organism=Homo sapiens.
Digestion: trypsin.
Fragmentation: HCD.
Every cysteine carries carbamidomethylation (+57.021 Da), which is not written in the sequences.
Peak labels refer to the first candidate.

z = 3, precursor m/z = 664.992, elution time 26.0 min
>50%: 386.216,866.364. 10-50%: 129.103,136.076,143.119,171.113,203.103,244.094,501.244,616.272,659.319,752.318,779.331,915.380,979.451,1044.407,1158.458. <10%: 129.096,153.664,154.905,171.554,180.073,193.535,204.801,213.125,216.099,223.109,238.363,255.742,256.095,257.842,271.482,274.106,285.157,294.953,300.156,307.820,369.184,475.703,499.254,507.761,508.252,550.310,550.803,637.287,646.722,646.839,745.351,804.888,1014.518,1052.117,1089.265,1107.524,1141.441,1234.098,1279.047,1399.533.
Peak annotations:
mz,ion
136.076,Y immonium
386.216,y3
499.254,b8-NH3++
501.244,y4
507.761,b8++
616.272,y5
659.319,p-NH3+++
779.331,y6
866.364,y7
979.451,y8
1014.518,b8
1107.524,y9
Call: KIEKEEEQLSYDDPNR [fairly high]
Modifications: none; Monoisotopic mass: 1991.9436 Da; Explained intensity: 46%; Cleavages seen: 7 of 15; Source protein: Intraflagellar transport protein 70A (IFT70A, Q86WT1); Position in protein: 523-538; Order not fixed by the main ion series: K1-E7, P14-R16